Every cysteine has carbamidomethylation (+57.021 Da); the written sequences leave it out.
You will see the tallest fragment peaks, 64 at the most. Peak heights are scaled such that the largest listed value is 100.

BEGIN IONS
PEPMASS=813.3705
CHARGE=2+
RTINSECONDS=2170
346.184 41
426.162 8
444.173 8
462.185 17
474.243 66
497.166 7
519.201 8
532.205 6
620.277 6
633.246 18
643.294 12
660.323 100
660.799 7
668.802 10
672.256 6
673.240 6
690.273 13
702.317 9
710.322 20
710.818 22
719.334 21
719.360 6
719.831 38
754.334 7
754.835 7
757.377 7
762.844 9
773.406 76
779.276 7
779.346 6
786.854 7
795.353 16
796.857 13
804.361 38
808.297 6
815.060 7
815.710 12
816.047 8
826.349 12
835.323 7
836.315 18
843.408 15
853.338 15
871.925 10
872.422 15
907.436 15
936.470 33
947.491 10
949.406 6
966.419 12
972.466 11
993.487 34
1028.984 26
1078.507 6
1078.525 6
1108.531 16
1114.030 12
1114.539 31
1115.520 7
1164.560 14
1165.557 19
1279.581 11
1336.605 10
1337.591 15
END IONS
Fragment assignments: 346.184 is y3 | 474.243 is y4 | 660.323 is y5 | 773.406 is y6 | 936.470 is y7 | 993.487 is y8 | 1164.560 is y10 | 1279.581 is y11 | 1336.605 is y12 | 668.802 is y12++ | 719.334 is y13++ | 762.844 is y14++ | 462.185 is b5 | 519.201 is b6 | 633.246 is b7 | 690.273 is b8 | 853.338 is b9 | 966.419 is b10 | 1337.591 is b13 | 643.294 is y5-NH3 | 710.322 is y13-H2O++ | 710.818 is y13-NH3++ | 754.334 is y14-NH3++ | 444.173 is b5-H2O | 672.256 is b8-H2O | 673.240 is b8-NH3 | 835.323 is b9-H2O | 836.315 is b9-NH3 | 949.406 is b10-NH3 | 804.361 is prec-H2O++ | 754.835 is y14-NH3++ M+1 | 1165.557 is y10 M+1
Ranked matches:
#1 TSTGDGNGYLWQGNR (confidence 0.99)
Modified residues: none
Formula: C68H100N22O25
Matched intensity: 65%
Bonds covered: 13 of 14
Observed mass: 1624.726 Da

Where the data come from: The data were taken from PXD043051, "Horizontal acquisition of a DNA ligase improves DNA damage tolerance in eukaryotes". The sample was taken from Adineta vaga. Experimental condition: material: whole animal soluble protein extract. The digestion used trypsin. Which instrument? timsTOF Pro.